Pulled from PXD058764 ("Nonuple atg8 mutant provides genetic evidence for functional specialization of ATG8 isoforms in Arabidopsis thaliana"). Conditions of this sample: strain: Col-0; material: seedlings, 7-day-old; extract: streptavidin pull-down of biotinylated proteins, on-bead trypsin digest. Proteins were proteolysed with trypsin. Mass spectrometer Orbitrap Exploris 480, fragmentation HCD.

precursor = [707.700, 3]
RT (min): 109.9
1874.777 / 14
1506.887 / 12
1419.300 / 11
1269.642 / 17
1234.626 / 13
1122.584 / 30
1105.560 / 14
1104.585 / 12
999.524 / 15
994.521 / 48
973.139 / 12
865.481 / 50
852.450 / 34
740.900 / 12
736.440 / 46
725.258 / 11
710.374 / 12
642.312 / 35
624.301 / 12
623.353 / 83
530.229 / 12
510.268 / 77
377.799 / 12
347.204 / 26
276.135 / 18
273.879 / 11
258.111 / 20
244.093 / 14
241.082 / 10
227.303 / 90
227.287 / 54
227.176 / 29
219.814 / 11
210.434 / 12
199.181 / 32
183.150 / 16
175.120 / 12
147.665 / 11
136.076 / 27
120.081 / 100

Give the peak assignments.
y1 (175.12) | y3 (347.20) | y4 (510.27) | y5 (623.35) | y6 (736.44) | y7 (865.48) | y8 (994.52) | y9 (1122.58) | y10 (1269.64) | b2 (227.18) | b6 (642.31) | b8 (852.45) | b9 (999.52) | y9-H2O (1104.59) | y9-NH3 (1105.56) | b6-H2O (624.30) | a2 (199.18) | int(NE) (244.09) | int(QE) (258.11) | int(FQ) (276.14) | imm(F) (120.08) | imm(Y) (136.08)

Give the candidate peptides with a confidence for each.
LLNEGDPLFQEEILYATR (confident)

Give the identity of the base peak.
That's imm(F) at m/z 120.081, in other words the immonium ion of phenylalanine.

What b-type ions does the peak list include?
b2, b6, b8 and b9.

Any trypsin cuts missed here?
No, none.